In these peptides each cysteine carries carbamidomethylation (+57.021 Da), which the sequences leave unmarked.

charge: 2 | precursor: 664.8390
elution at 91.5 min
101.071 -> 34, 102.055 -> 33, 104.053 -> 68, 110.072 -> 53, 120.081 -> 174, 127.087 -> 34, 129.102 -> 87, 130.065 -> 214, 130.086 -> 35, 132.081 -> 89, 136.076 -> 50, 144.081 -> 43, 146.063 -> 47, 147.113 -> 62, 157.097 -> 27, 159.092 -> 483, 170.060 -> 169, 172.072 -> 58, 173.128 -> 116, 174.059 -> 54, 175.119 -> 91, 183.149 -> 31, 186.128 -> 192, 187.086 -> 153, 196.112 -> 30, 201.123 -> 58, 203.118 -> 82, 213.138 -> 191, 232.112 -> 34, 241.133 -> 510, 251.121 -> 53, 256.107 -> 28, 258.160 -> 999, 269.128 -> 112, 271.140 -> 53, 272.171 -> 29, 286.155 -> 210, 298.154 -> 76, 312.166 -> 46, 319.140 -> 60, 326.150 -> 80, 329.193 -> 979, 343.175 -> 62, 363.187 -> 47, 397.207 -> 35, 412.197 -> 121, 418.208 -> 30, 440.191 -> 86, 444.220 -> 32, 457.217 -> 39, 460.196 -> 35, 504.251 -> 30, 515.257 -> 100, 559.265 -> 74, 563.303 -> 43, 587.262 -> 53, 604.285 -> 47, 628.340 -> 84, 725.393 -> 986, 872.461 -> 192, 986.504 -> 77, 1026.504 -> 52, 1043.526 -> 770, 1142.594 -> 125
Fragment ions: 120.081: imm F | 129.102: internal VG-CO | 157.097: internal VG | 159.092: imm W | 172.072: internal GN | 175.119: y1 | 258.160: a2 | 271.140: internal VGN | 272.171: y2 | 286.155: b2 | 312.166: y3-NH3 | 319.140: internal GNF | 329.193: y3 | 343.175: b3 | 397.207: internal PIAD | 418.208: internal VGNF | 440.191: b4-NH3 | 444.220: y4 | 457.217: b4 | 515.257: y5 | 587.262: b5-NH3 | 604.285: b5 | 628.340: y6 | 725.393: y7 | 872.461: y8 | 986.504: y9 | 1026.504: y10-NH3 | 1043.526: y10 | 1142.594: y11
First choice: WVGNFPIADGPR (very high)
PTMs: none
Precursor error: -2.9 ppm
Explained intensity: 66%
Cleavages seen: 11 of 11
Observed mass: 1327.663 Da

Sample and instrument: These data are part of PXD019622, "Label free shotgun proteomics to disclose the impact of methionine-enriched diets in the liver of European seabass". The sample was prepared from Dicentrarchus labrax. Recorded for this sample: material: liver; time: 85 days of feeding. The protein sample was treated with trypsin for digestion. Mass spectrometer: Q Exactive.